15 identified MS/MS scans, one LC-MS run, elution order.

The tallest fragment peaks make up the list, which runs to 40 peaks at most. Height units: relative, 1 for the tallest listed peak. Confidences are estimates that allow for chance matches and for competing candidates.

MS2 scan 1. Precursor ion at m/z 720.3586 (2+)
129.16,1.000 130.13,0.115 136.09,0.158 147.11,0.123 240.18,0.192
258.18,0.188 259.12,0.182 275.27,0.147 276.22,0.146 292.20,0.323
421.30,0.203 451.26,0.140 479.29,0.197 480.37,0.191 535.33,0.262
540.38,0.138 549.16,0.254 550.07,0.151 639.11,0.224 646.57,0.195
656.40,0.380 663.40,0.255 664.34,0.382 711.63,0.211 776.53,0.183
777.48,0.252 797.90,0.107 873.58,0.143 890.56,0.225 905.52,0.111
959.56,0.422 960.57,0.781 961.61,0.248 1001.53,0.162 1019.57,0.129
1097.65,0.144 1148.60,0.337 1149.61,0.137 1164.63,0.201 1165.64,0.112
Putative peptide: YKEELIEKMQE
Confidence in the match: 99%
Also possible: none found
Elemental formula: C63H102N14O22S; Theoretical neutral mass: 1438.7014 Da; Taxon: Homo sapiens; Measured neutral mass: 1438.703 Da
Peak annotations: y2 +QE = 276.22, y4 +KM = 535.33, y5 +E = 664.34, y6 +I = 777.48, y7 +L = 890.56, y8 +E = 1019.57, y9 +E = 1148.60, y10++ +K = 639.11, b2 +YK = 292.20, b3 +E = 421.30, b5 +EL = 663.40, b6 +I = 776.53, b7 +E = 905.52, b9 +KM = 1164.63, y2-H2O = 258.18, y7-NH3 = 873.58, y8-H2O = 1001.53, b2-NH3 = 275.27, prec-H2O++ = 711.63, y9 isotope = 1149.61, b9 isotope = 1165.64

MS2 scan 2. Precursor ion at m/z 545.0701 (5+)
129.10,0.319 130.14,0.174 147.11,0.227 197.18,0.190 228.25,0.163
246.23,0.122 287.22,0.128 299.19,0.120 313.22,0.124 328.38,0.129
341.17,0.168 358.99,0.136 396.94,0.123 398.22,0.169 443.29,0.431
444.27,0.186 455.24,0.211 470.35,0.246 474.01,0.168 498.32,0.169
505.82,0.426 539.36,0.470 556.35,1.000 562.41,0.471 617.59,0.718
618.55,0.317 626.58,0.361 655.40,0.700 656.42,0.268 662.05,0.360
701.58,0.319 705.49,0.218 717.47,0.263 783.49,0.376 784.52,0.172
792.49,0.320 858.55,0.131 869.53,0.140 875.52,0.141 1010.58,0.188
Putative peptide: KENALVQMADGNQAQLAM(+15.99)SHLNGHK
Confidence in the match: 99%
Also possible: none found
Elemental formula: C112H185N37O38S2; Theoretical neutral mass: 2720.3123 Da; Taxon: Homo sapiens; Measured neutral mass: 2720.314 Da
Peak annotations: y1 +K = 147.11, y3 +GH = 341.17, y4 +N = 455.24, y4++ = 228.25, y6 +HL = 705.49, y7 +S = 792.49, y7++ = 396.94, y8++ +M(+15.99) = 470.35, y9 +A = 1010.58, y9++ = 505.82, y10++ +L = 562.41, y11++ +Q = 626.58, y12++ +A = 662.05, b4 = 443.29, b5 +L = 556.35, b6 +V = 655.40, b6++ = 328.38, b7 +Q = 783.49, y1-H2O = 129.10, b5-NH3 = 539.36, b6 isotope = 656.42, b7 isotope = 784.52

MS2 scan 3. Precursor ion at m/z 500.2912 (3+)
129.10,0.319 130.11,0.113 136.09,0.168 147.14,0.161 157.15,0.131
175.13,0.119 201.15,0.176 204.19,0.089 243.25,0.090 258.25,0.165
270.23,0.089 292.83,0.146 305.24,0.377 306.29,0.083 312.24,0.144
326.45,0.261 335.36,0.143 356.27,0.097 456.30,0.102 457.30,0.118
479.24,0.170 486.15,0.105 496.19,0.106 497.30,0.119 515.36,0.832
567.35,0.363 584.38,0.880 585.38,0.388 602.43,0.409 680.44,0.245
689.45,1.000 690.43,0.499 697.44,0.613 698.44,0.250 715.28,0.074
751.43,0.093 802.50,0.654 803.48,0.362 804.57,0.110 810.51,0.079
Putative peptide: KNIGNGIISSPLTGK
Confidence in the match: 99%
Also possible: none found
Elemental formula: C65H115N19O21; Theoretical neutral mass: 1497.8515 Da; Taxon: Homo sapiens; Measured neutral mass: 1497.852 Da
Peak annotations: y1 +K = 147.14, y2 +G = 204.19, y3 +T = 305.24, y5 +PL = 515.36, y5++ = 258.25, y6 +S = 602.43, y7 +S = 689.45, y8 +I = 802.50, b2 +KN = 243.25, b3 +I = 356.27, b6 +GNG = 584.38, b6++ = 292.83, b7 +I = 697.44, b8 +I = 810.51, y1-H2O = 129.10, y5-H2O = 497.30, b6-NH3 = 567.35, b7-NH3 = 680.44, b6 isotope = 585.38, y7 isotope = 690.43, b7 isotope = 698.44, y8 isotope = 803.48

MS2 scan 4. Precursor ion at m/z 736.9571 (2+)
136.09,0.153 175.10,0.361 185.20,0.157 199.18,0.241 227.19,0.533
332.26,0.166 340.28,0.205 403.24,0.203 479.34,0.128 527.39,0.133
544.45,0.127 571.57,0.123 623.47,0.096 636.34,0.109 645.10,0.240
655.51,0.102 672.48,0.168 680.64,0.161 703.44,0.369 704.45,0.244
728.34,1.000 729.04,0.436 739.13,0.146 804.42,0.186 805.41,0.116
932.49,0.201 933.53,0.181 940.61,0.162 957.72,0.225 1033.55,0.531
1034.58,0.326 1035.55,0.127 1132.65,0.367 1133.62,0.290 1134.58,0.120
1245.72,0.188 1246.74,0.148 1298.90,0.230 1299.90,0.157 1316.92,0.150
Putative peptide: IAFAITAIKGVGRR
Confidence in the match: 99%
Also possible: none found
Elemental formula: C67H117N21O16; Theoretical neutral mass: 1471.8987 Da; Taxon: Homo sapiens; Measured neutral mass: 1471.900 Da
Peak annotations: y1 +R = 175.10, y5 = 544.45, y6 +K = 672.48, y9 +TAI = 957.72, y9++ = 479.34, y11++ +AI = 571.57, y12++ +F = 645.10, y13++ +A = 680.64, b2 +IA = 185.20, b3 +F = 332.26, b4 +A = 403.24, b13 = 1298.90, y5-NH3 = 527.39, y6-NH3 = 655.51, y9-NH3 = 940.61, prec-H2O++ = 728.34, b13 isotope = 1299.90

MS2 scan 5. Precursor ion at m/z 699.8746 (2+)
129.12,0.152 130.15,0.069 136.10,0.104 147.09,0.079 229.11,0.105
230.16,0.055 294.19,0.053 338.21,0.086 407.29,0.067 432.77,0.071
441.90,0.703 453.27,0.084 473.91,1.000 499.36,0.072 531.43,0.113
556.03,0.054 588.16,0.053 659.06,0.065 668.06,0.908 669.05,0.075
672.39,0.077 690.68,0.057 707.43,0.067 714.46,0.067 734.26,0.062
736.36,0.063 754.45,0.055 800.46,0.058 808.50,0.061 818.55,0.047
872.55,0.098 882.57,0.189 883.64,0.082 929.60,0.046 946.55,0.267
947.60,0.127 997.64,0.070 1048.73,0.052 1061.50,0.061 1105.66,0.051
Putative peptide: (-17.03)-QILDPAARVTGM(+15.99)K
Confidence in the match: 99%
Also possible: none found
Elemental formula: C60H103N17O19S; Theoretical neutral mass: 1397.7337 Da; Taxon: Homo sapiens; Measured neutral mass: 1397.735 Da
Peak annotations: y1 +K = 147.09, y2 +M(+15.99) = 294.19, y6 = 707.43, y9 +PAA = 946.55, y9++ = 473.91, y10 +D = 1061.50, y10++ = 531.43, b3 +(-17.03)-QIL = 338.21, b4 +D = 453.27, b9 = 947.60, b10 +T = 1048.73, b11 +G = 1105.66, y1-H2O = 129.12

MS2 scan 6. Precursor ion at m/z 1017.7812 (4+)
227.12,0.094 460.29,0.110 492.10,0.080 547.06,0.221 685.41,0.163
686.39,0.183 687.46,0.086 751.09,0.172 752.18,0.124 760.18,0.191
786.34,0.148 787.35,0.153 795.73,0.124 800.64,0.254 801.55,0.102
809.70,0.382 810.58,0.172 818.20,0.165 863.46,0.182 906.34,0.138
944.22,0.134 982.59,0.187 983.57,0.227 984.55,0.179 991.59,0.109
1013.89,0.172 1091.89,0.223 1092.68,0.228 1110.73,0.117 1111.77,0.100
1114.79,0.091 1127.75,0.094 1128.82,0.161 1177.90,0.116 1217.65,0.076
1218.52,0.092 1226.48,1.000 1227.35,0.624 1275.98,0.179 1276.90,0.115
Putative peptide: SRTNMSSVKTPETVVPTAPELQISTSTDQPVTPKPTSR
Confidence in the match: 90%
Also possible: none found
Elemental formula: C172H291N49O62S; Theoretical neutral mass: 4067.0845 Da; Taxon: Homo sapiens; Measured neutral mass: 4067.096 Da
Peak annotations: y4 = 460.29, y6 +PK = 685.41, y7 +T = 786.34, y9 +PV = 982.59, y9++ = 492.10, y10 +Q = 1110.73, y20++ = 1091.89, y23++ +PTA = 1226.48, b8 = 863.46, b9 +K = 991.59, b14++ = 760.18, b15++ +V = 809.70, b18++ +PTA = 944.22, b32+++ = 1128.82, b2-NH3 = 227.12, b19-H2O++ = 983.57, b10 or y10-H2O = 1092.68, y22++ or b22++ = 1177.90, y24++ or y36+++ = 1275.98, y10 isotope = 1111.77

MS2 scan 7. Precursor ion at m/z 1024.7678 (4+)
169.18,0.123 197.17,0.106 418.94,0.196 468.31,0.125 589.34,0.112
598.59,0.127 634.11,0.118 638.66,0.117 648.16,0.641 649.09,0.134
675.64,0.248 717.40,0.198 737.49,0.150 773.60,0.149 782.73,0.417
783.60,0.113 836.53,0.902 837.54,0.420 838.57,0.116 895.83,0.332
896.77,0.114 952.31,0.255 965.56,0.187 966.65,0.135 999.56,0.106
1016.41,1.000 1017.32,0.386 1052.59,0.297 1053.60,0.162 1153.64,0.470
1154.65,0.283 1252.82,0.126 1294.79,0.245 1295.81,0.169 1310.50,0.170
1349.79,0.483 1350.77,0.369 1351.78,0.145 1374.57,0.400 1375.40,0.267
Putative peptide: NRSSVKTPEPVVPTAPELQPSTSTDQPVTSEPTYQATR
Confidence in the match: 90%
Also possible: none found
Elemental formula: C175H283N49O64; Theoretical neutral mass: 4095.0396 Da; Taxon: Homo sapiens; Measured neutral mass: 4095.042 Da
Peak annotations: y7 = 836.53, y7++ = 418.94, y8 +E = 965.56, y9 +S = 1052.59, y10 +T = 1153.64, y12 +PV = 1349.79, y12++ = 675.64, b7 = 773.60, b9 +PE = 999.56, b11++ +PV = 598.59, b12 +V = 1294.79, b12++ = 648.16, b15++ +PTA = 782.73, b17++ +PE = 895.83, b18++ +L = 952.31, b19++ +Q = 1016.41, b25++ = 1310.50, b26++ +Q = 1374.57, b24++ or y11 = 1252.82, y7 isotope = 837.54, y8 isotope = 966.65, y9 isotope = 1053.60, y10 isotope = 1154.65, b12 isotope = 1295.81, y12 isotope = 1350.77

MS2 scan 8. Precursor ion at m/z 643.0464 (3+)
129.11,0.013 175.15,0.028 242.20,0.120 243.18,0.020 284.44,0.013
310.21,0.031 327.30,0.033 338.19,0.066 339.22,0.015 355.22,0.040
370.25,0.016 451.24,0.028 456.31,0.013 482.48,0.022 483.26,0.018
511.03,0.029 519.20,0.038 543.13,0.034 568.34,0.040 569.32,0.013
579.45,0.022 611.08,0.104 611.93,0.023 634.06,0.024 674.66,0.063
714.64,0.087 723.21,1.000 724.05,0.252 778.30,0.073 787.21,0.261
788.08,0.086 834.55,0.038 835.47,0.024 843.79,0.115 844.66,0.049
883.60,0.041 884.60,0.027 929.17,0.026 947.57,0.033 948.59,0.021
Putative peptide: AGLLQPPVRIVSQPQPAR
Confidence in the match: 90%
Also possible: none found
Elemental formula: C86H147N27O23; Theoretical neutral mass: 1926.1163 Da; Taxon: Homo sapiens; Measured neutral mass: 1926.117 Da
Peak annotations: y1 +R = 175.15, y5 = 568.34, y12++ = 674.66, y13++ +P = 723.21, y13+++ = 482.48, y14++ +Q = 787.21, y15++ +L = 843.79, b2 +AG = 129.11, b3 +L = 242.20, b4 +L = 355.22, y15-H2O++ = 834.55, a4 = 327.30, y5 isotope = 569.32

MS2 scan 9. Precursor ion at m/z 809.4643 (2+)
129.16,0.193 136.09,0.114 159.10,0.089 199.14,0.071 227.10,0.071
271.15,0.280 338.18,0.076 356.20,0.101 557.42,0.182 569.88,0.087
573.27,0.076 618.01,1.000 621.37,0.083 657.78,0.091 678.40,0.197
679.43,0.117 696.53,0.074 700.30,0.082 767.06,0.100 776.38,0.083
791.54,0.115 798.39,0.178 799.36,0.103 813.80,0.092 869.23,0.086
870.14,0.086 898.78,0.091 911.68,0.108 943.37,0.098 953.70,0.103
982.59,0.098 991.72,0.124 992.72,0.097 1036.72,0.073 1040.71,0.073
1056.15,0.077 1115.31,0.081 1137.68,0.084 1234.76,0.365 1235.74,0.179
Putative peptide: VNGLPPEIAAVPELAK
Confidence in the match: 90%
Also possible: none found
Elemental formula: C74H124N18O22; Theoretical neutral mass: 1616.9138 Da; Taxon: Homo sapiens; Measured neutral mass: 1616.914 Da
Peak annotations: y5 = 557.42, y8 +AAV = 798.39, y9 +I = 911.68, y10 +E = 1040.71, y11 +P = 1137.68, y12 +P = 1234.76, y12++ = 618.01, b3 +VNG = 271.15, y1-H2O = 129.16, a4 = 356.20, y8 isotope = 799.36, y12 isotope = 1235.74

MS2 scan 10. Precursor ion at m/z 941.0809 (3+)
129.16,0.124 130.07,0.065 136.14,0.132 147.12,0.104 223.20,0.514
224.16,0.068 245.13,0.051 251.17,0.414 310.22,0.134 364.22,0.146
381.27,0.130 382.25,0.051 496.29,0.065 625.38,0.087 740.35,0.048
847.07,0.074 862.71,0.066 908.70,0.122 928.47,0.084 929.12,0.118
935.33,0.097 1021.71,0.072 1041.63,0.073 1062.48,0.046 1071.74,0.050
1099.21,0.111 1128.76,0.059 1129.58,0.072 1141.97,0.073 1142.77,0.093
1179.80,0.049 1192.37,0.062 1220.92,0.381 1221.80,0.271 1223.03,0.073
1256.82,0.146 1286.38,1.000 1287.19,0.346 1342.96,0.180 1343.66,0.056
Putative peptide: HIMGQNVADYMRYLMEEDEDAYK
Confidence in the match: 99%
Also possible: none found
Elemental formula: C121H181N31O41S3; Theoretical neutral mass: 2820.2193 Da; Taxon: Homo sapiens; Measured neutral mass: 2820.221 Da
Peak annotations: y1 +K = 147.12, y2 +Y = 310.22, y3 +A = 381.27, y4 +D = 496.29, y5 +E = 625.38, y6 +D = 740.35, y14++ = 928.47, y16++ +AD = 1021.71, y19++ +QNV = 1192.37, y21++ +MG = 1286.38, y22++ +I = 1342.96, b2 +HI = 251.17, b10 = 1129.58, b17++ = 1041.63, b18++ +D = 1099.21, b21++ +EDA = 1256.82, y1-H2O = 129.16, a2 = 223.20, b3-H2O or y3-NH3 = 364.22, b20++ or y20++ = 1220.92, prec-H2O+++ = 935.33, imm. Y = 136.14

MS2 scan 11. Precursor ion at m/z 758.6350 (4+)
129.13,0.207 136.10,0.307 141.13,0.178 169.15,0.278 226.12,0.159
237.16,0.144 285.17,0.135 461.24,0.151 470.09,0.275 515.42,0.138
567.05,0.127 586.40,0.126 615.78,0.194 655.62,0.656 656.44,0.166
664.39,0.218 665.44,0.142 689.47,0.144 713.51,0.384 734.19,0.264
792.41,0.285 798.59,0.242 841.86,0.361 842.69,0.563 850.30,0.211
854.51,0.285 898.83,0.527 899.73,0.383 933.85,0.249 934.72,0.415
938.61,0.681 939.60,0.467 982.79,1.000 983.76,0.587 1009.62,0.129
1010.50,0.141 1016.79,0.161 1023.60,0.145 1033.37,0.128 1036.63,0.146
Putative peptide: YTLTMEDLTPALSEYGINVKKPHYFT
Confidence in the match: 90%
Also possible: none found
Elemental formula: C140H211N31O42S; Theoretical neutral mass: 3030.5049 Da; Taxon: Homo sapiens; Measured neutral mass: 3030.511 Da
Peak annotations: y5 = 664.39, y6 +K = 792.41, y12++ = 734.19, y13++ +E = 798.59, y14++ +S = 841.86, y15++ +L = 898.83, y17++ +PA = 982.79, y17+++ = 655.62, y18++ +T = 1033.37, y18+++ = 689.47, b7 = 854.51, a2 = 237.16, b4-H2O or y7++ = 461.24, imm. Y = 136.10

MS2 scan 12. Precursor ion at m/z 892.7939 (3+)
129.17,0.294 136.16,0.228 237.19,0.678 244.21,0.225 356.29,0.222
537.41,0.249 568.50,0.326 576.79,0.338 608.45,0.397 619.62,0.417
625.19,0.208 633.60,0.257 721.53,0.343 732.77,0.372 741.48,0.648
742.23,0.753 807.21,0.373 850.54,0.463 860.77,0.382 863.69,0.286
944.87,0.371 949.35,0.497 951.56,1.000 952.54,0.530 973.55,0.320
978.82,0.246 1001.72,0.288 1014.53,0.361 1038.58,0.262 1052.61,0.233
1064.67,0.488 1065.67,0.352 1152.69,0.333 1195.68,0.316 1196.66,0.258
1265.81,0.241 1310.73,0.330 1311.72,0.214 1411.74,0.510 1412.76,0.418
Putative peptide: RKAPQETLNGGITDMLTELANFEK
Confidence in the match: 99%
Also possible: none found
Elemental formula: C115H190N32O39S; Theoretical neutral mass: 2675.3589 Da; Taxon: Homo sapiens; Measured neutral mass: 2675.360 Da
Peak annotations: y4 = 537.41, y5 +A = 608.45, y6 +L = 721.53, y7 +E = 850.54, y8 +T = 951.56, y9 +L = 1064.67, y10 +M = 1195.68, y11 +D = 1310.73, y12 +T = 1411.74, b3 +RKA = 356.29, b9 = 1038.58, b11 +GG = 1152.69, b12 +I = 1265.81, b12++ = 633.60, b14++ +TD = 741.48, b15++ +M = 807.21, b16++ +L = 863.69, b18++ +TE = 978.82, a1 or y1-H2O = 129.17, y8 isotope = 952.54, y9 isotope = 1065.67, y11 isotope = 1311.72, y12 isotope = 1412.76

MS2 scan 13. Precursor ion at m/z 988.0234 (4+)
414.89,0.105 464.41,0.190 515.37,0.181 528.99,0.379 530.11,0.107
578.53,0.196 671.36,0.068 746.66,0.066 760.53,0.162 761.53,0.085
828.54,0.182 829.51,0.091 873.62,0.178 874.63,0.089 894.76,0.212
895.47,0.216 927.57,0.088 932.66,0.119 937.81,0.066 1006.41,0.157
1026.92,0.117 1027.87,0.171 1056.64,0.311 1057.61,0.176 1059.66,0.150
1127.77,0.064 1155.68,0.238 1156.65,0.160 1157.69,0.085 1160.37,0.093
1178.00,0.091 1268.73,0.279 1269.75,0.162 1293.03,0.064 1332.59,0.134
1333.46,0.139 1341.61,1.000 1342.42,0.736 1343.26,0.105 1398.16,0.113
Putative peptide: TRGSIPTDVEVLPTETEIHNEPFLTLWLTQVERK
Confidence in the match: 90%
Also possible: none found
Elemental formula: C177H282N46O56; Theoretical neutral mass: 3948.0633 Da; Taxon: Homo sapiens; Measured neutral mass: 3948.064 Da
Peak annotations: y6 = 760.53, y7 +L = 873.62, y8 +W = 1059.66, y15++ = 937.81, y16++ +H = 1006.41, y19++ +TEI = 1178.00, y21++ +TE = 1293.03, y22++ +P = 1341.61, y22+++ = 894.76, y23++ +L = 1398.16, b5 = 515.37, b8 +PTD = 828.54, b8++ = 414.89, b9 +V = 927.57, b9++ = 464.41, b10 +E = 1056.64, b10++ = 528.99, b11 +V = 1155.68, b11++ = 578.53, b12 +L = 1268.73, b21++ = 1160.37, y6 isotope = 761.53, b8 isotope = 829.51, y7 isotope = 874.63, b10 isotope = 1057.61, b11 isotope = 1156.65, b12 isotope = 1269.75

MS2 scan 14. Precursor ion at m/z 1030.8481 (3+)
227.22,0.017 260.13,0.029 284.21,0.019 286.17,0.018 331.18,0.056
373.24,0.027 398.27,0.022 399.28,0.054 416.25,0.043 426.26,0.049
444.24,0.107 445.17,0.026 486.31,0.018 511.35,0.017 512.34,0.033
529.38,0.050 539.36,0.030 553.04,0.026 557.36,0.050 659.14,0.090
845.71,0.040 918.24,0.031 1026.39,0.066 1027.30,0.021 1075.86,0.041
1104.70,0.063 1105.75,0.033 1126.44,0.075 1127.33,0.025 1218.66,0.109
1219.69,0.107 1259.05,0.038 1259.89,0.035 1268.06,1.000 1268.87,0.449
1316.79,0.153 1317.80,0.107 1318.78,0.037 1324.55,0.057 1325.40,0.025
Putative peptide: ASGDLIPWTVSEQFQDPDFGGLSGGRVVR
Confidence in the match: 99%
Also possible: none found
Elemental formula: C137H208N38O44; Theoretical neutral mass: 3089.5207 Da; Taxon: Homo sapiens; Measured neutral mass: 3089.522 Da
Peak annotations: y3 +VVR = 373.24, y4 +R = 529.38, y11 = 1104.70, y11++ = 553.04, y13 +PD = 1316.79, y13++ = 659.14, y17++ = 918.24, y20++ +VSE = 1075.86, y22++ +WT = 1218.66, y23++ +P = 1268.06, b4 = 331.18, b5 +L = 444.24, b6 +I = 557.36, y4-H2O = 511.35, y4-NH3 = 512.34, b5-H2O = 426.26, b6-H2O = 539.36, a5 = 416.25, b5 isotope = 445.17, y11 isotope = 1105.75, y13 isotope = 1317.80

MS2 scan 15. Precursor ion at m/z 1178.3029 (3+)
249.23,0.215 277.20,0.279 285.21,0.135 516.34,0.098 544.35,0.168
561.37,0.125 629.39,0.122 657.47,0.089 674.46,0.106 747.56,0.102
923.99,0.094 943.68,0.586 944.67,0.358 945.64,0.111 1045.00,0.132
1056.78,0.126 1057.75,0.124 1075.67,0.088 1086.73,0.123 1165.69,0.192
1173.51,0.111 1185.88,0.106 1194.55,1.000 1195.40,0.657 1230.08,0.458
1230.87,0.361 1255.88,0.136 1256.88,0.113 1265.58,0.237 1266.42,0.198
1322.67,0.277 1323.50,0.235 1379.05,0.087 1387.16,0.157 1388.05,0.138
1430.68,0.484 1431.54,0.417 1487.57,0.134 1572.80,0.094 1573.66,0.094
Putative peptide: LYIGNLSENAAPSDLESIFKDAKIPVSGPFLVK
Confidence in the match: 90%
Also possible: none found
Elemental formula: C163H258N38O49; Theoretical neutral mass: 3531.8865 Da; Taxon: Homo sapiens; Measured neutral mass: 3531.887 Da
Peak annotations: y7 = 747.56, y9 +PV = 943.68, y10 +I = 1056.78, y12 +AK = 1255.88, y19++ = 1045.00, y22++ +PSD = 1194.55, y23++ +A = 1230.08, y24++ +A = 1265.58, y25++ +N = 1322.67, y26++ +E = 1387.16, y27++ +S = 1430.68, y30++ +GNL = 1572.80, y31+++ +I = 1086.73, b2 +LY = 277.20, b5 +IGN = 561.37, b6 +L = 674.46, b10 = 1075.67, b5-NH3 = 544.35, b6-NH3 = 657.47, a2 = 249.23, y12 isotope = 1256.88

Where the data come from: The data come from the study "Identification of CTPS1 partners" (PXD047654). Sampled organism(s): Homo sapiens. Sample details: strain: HEK293T; material: cells; extract: GFP-Trap immunoprecipitate, on-bead tryptic digest. The proteins underwent trypsin digestion. Acquisition details: instrument Orbitrap Fusion, fragmentation HCD. Fragments were measured at unit resolution, so match them within 0.5 m/z.